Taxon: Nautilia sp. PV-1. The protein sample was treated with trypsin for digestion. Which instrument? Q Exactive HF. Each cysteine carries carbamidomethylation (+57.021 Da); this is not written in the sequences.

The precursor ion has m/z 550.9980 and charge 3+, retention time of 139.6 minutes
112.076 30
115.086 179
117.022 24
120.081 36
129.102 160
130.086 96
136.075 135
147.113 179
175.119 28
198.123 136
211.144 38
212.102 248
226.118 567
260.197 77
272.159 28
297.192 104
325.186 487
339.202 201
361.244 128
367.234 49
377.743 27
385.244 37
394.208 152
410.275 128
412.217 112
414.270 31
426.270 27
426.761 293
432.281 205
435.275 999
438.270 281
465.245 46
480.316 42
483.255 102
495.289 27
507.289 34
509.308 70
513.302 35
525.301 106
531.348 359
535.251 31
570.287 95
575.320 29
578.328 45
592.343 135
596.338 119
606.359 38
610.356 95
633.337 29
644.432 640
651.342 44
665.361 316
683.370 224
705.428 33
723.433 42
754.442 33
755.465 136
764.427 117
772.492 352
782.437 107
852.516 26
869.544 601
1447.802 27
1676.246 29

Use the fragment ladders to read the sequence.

Precursor (3+) at m/z 550.9980: neutral mass 1649.972 Da.

y ladder (C-terminus first), start = water + proton (19.018):
y1 147.113: +128.095 = K
y2 260.197: +113.084 = L/I
y3 361.244: +101.047 = T
y4 432.281: +71.037 = A
y5 531.348: +99.067 = V
y6 644.432: +113.084 = L/I
y7 772.492: +128.060 = Q
y8 869.544: +97.052 = P
MH+ exceeds the last y ion by 781.44, corresponding to a gap that this step does not resolve

b ladder, starting at 1.007 for a proton, read from the N-terminus:
b2 211.144: +210.137 = a gap that could be L/I + P
b3 325.186: +114.042 = N
b4 438.270: +113.084 = L/I
b5 525.301: +87.031 = S
b6 596.338: +71.037 = A
b7 683.370: +87.032 = S
b8 782.437: +99.067 = V

That gives (210.137 Da)NLSASVPQLVATLK; these steps do not settle the rest. Leu and Ile weigh the same, so both are written L.

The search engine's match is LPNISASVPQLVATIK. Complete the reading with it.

210.137: LP, 210.137 by calculation
The whole peptide comes to 1649.972 Da, against 1649.972 measured.

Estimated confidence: high, 99%
Peak assignments:
129.102 y1-H2O
130.086 y1-NH3
147.113 y1
198.123 int PQ-CO
211.144 b2
212.102 int PN
226.118 int PQ
260.197 y2
272.159 int ISA
297.192 a3
325.186 b3
339.202 int PQL
361.244 y3
377.743 y7-H2O^2+
385.244 int LVAT
410.275 a4
412.217 int PNIS
414.270 y4-H2O
426.270 y8-H2O^2+
426.761 y8-NH3^2+
432.281 y4
435.275 y8^2+
438.270 b4
483.255 int PNISA
507.289 b5-H2O
509.308 int PQLVA
513.302 y15^3+
525.301 b5
531.348 y5
570.287 int PNISAS
578.328 b6-H2O
596.338 b6
610.356 int PQLVAT
644.432 y6
665.361 b7-H2O
683.370 b7
754.442 a8
755.465 y7-NH3
764.427 b8-H2O
772.492 y7
782.437 b8
852.516 y8-NH3
869.544 y8